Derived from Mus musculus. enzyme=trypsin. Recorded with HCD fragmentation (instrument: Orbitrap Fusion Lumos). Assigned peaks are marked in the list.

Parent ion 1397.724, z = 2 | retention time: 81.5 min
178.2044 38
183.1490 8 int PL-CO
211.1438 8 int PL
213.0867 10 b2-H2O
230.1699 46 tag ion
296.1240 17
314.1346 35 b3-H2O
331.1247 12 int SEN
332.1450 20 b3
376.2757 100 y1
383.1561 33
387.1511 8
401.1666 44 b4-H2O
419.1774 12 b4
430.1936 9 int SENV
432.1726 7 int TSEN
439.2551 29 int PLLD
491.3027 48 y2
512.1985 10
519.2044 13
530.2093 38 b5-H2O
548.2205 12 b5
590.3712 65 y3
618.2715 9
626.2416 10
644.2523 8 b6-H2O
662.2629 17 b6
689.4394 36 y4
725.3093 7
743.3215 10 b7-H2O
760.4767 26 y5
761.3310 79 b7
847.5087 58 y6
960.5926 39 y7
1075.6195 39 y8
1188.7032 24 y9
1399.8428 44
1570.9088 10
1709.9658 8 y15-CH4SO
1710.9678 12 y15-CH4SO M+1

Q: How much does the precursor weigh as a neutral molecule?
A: Using (m/z − 1.00728) × 2, the mass is 2793.433 Da.

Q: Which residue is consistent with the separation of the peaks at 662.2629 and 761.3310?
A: The gap is 99.0681, which matches valine (V), residue mass 99.0684.

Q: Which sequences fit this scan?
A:
1) [Acetyl]-TSTSENVLFGM[Oxidation]GNPLLDISAVVDK[TMT6plex]: 99%

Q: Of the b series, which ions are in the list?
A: b3, b4, b5, b6 and b7.

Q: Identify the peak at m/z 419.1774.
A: What appears at m/z 419.1774 is b4, namely the first 4 residues (TSTS), charge 1+.

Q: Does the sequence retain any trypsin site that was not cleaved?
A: The peptide contains none.